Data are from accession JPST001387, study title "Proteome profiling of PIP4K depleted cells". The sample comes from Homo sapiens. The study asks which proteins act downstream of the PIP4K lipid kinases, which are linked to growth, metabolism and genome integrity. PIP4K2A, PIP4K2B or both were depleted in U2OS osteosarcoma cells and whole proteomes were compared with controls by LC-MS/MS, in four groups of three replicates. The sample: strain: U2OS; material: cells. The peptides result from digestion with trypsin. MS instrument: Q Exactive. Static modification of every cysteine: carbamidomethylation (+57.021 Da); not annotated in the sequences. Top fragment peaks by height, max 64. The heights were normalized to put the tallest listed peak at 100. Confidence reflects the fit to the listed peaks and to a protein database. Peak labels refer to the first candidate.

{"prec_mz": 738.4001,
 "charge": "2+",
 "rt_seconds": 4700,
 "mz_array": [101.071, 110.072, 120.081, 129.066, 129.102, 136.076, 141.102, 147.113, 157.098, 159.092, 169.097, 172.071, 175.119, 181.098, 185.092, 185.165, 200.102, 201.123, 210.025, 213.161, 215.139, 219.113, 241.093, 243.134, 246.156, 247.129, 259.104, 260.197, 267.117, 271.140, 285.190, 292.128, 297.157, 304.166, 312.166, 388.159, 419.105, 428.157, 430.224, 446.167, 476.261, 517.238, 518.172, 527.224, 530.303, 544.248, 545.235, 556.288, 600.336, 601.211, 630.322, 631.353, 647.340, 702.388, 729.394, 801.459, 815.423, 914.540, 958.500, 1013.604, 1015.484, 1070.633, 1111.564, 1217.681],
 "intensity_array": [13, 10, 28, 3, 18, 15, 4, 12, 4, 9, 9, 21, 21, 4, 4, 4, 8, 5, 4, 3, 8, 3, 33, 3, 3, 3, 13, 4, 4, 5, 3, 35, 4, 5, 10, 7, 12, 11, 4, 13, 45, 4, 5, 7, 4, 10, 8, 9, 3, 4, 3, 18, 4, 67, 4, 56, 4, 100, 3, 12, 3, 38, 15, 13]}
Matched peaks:
  120.081 Imm-F
  129.102 int GV-28
  157.098 int GV
  172.071 b2
  175.119 y1
  185.165 int VL-28
  213.161 int VL
  241.093 b3-18
  246.156 y2
  259.104 b3
  292.128 int GSF
  304.166 int FGV
  388.159 b4-18
  446.167 b5-17
  530.303 y5
  544.248 b6-18
  545.235 b6-17
  631.353 y6
  702.388 y7
  729.394 parent-18^2
  801.459 y8
  914.540 y9
  1013.604 y10
  1070.633 y11
  1217.681 y12
First choice: NGSFGVLVATNVAAR - 0.99
PTMs: none
Calculated mass: 1474.7892 Da
Share of listed intensity explained: 65%
Source protein: Nucleolar RNA helicase 2 (DDX21, Q9NR30)
Position in protein: 485-499
Neutral mass: 1474.786 Da
Residues the ladder does not order: N1-G2, N11-A13